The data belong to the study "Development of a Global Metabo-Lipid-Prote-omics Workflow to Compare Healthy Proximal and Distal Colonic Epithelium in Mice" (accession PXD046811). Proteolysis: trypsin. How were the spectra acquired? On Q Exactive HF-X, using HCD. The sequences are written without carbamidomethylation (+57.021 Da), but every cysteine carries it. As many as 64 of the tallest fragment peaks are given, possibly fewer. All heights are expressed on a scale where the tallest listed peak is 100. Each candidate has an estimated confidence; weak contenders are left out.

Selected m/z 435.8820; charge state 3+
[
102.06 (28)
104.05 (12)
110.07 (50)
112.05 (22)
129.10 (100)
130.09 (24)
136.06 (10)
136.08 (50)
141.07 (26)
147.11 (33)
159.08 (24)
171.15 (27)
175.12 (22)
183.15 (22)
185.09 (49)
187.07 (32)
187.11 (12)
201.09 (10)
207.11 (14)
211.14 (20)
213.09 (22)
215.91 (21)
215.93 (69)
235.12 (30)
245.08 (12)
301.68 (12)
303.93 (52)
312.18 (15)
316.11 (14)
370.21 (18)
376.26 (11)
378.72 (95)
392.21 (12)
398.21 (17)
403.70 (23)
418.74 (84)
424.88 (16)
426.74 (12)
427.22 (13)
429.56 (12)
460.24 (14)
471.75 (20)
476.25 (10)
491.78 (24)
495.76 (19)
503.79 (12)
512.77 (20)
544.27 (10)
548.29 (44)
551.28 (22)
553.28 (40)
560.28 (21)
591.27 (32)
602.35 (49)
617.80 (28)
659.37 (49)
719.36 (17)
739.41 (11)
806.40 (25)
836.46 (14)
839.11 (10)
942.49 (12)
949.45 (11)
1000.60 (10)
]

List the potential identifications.
ADEALSKDTAER
Probability: 99%

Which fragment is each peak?
y1 = 175.12, y4 = 476.25, y5 = 591.27, y6 = 719.36, y7 = 806.40, y7^2 = 403.70, y8^2 = 460.24, y9^2 = 495.76, y10^2 = 560.28, y11^2 = 617.80, b2 = 187.07, b3 = 316.11, y10-18^2 = 551.28, a2 = 159.08, imm E = 102.06

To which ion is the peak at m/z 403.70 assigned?
mz=403.70; ion=y7^2; description=the last 7 residues (SKDTAER), charge 2+

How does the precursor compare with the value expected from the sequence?
The theoretical value, m/z 435.8809, yields a relative error of +2.6 ppm.

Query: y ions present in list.
y1, y4, y5, y6, y7, y8, y9, y10 and y11.